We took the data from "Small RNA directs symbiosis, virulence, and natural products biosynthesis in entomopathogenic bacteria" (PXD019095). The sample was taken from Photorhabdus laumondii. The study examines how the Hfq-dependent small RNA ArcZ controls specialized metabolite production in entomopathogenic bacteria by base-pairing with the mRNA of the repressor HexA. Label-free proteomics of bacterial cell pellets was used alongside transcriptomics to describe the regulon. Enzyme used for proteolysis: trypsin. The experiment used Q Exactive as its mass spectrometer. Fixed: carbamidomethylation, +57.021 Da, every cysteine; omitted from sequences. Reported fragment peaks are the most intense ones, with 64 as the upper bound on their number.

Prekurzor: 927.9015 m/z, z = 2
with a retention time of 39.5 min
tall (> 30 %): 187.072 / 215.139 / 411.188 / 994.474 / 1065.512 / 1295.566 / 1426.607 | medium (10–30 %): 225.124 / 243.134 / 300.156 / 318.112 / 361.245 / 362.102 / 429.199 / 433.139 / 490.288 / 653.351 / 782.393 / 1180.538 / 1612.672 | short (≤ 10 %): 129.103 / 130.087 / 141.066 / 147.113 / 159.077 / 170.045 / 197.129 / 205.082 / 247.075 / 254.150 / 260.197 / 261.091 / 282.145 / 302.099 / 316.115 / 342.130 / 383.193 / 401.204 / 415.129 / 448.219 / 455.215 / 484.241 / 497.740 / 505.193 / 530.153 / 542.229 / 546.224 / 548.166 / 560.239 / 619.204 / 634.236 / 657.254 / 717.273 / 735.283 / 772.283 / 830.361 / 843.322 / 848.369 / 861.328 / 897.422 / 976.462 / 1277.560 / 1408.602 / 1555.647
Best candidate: ELGEMDDAPDEYETLK
Posterior probability: 99%
Mods: none
Chemical formula: C78H119N17O33S
Calculated mass: 1853.7877 Da
Mass error: +0.4 ppm
Share of listed intensity explained: 89%
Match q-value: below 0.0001
Organism: Photorhabdus laumondii
Neutral mass: 1853.788 Da
Fragment matches: {"y1-H2O": 129.103, "y1-NH3": 130.087, "y1": 147.113, "GE-CO internal": 159.077, "GE internal": 187.072, "a2": 215.139, "b2-H2O": 225.124, "b2": 243.134, "MD internal": 247.075, "y2": 260.197, "EM internal": 261.091, "b3-H2O": 282.145, "b3": 300.156, "DDA internal": 302.099, "GEM internal": 318.112, "PDE internal": 342.130, "y3": 361.245, "MDD internal": 362.102, "a4": 401.204, "b4-H2O": 411.188, "b4": 429.199, "GEMD internal": 433.139, "y4": 490.288, "y8++": 497.740, "PDEY internal": 505.193, "b5-H2O": 542.229, "b5": 560.239, "PDEYE internal": 634.236, "y5": 653.351, "b6-H2O": 657.254, "PDEYET internal": 735.283, "b7-H2O": 772.283, "y6": 782.393, "b8-H2O": 843.322, "b8": 861.328, "y7": 897.422, "y8-H2O": 976.462, "y8": 994.474, "y9": 1065.512, "y10": 1180.538, "y11-H2O": 1277.560, "y11": 1295.566, "y12-H2O": 1408.602, "y12": 1426.607, "y13": 1555.647, "y14": 1612.672}